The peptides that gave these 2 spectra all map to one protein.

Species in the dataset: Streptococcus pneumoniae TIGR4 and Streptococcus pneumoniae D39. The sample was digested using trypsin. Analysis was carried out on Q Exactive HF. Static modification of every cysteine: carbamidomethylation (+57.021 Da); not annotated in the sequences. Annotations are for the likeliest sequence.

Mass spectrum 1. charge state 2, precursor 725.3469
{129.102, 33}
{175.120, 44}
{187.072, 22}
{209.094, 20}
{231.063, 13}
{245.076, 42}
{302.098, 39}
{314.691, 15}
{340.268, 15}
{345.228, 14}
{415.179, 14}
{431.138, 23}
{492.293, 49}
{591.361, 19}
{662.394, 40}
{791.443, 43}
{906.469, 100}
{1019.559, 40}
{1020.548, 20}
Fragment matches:
y1: 175.120
y3: 345.228
y4: 492.293
y5: 591.361
y6: 662.394
y7: 791.443
y8: 906.469
y9: 1019.559
b2: 187.072
b3: 302.098
b4: 431.138
internal-DD: 231.063
internal-DE: 245.076
internal-DEAV: 415.179
Best candidate: ADDELDEAVFVAR, near certain

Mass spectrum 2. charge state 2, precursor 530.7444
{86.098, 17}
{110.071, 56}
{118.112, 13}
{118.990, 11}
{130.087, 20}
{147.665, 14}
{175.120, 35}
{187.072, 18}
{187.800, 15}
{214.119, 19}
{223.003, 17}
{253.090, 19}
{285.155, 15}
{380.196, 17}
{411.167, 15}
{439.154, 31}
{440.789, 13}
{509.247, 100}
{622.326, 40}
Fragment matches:
y1: 175.120
y4: 509.247
y5: 622.326
y6^2+: 380.196
b2: 187.072
b4: 439.154
internal-DH: 253.090
immonium L/I: 86.098
immonium H: 110.071
Best candidate: DADHIGYNR, near certain

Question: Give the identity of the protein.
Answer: ATP-dependent DNA helicase (pcrA, A0A0H2ZN88, Streptococcus pneumoniae).

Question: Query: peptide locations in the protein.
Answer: DADHIGYNR (98-106), ADDELDEAVFVAR (321-333).

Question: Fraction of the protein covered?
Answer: 3% of the sequence (22 out of 763 residues).